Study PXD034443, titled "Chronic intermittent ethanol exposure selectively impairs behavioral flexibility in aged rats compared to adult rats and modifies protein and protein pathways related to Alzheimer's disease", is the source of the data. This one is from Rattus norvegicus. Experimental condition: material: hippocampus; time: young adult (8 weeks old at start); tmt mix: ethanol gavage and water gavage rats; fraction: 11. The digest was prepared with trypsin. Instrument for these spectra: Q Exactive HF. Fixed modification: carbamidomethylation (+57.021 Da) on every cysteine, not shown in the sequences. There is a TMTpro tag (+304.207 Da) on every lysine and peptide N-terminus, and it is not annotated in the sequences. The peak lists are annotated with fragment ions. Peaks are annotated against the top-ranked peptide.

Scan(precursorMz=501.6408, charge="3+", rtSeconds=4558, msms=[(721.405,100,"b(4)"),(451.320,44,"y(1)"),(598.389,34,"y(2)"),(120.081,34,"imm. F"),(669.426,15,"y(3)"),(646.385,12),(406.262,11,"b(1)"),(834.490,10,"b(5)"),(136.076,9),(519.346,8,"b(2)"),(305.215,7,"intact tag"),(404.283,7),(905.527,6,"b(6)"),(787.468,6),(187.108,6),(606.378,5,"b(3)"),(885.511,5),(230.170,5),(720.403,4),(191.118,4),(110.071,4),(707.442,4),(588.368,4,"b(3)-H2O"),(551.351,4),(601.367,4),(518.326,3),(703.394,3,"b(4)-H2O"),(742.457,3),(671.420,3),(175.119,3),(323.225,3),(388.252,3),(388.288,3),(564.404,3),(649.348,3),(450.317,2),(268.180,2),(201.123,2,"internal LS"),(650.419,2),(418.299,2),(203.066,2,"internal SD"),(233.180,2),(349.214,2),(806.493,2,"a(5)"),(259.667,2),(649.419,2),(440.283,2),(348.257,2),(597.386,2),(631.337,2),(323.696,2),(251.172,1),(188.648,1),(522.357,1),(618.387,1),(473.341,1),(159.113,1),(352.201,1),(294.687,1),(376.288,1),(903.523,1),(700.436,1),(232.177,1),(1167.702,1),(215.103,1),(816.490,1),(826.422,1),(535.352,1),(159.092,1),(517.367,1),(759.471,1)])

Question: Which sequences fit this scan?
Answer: TLSDIAFK
Posterior probability: 99%

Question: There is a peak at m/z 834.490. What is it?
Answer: m/z 834.490 = b(5); the first 5 residues (TLSDI), charge 1+.

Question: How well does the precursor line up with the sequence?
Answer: The mass error is +0.3 ppm, as the calculated m/z is 501.6407.